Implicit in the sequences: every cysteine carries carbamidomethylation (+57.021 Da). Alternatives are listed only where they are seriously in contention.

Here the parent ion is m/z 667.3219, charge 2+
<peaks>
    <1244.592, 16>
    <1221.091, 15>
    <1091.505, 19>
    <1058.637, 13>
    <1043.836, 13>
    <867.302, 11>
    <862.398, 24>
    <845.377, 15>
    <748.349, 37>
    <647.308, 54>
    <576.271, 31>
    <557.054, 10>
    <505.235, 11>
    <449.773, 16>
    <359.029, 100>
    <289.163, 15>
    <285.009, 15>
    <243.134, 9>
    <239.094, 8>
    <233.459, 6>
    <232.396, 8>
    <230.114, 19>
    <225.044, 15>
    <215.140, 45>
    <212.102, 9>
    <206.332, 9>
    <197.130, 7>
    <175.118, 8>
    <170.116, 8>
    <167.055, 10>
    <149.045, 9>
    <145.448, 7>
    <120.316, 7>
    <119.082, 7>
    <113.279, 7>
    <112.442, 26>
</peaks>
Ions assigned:
m/z 175.118: y1
m/z 289.163: y2
m/z 505.235: y4
m/z 576.271: y5
m/z 647.308: y6
m/z 748.349: y7
m/z 862.398: y8
m/z 1091.505: y10
m/z 243.134: b2
m/z 845.377: y8-NH3
m/z 215.140: a2
m/z 212.102: internal TQ-H2O
m/z 230.114: internal TQ
Sequence: EITQNTAASENR
Assignment confidence: firm, 99%
Elemental formula: C52H88N18O23
Precursor error: +1.7 ppm
Explained intensity: 46%
Bond coverage: 8 of 11
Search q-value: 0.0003
Precursor neutral mass: 1332.629 Da

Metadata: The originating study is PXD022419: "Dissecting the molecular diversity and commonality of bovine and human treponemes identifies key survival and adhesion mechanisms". Sample details: organism: Treponema pedis; material: cell pellet. Proteolytic enzyme: trypsin. Data were collected on Q Exactive.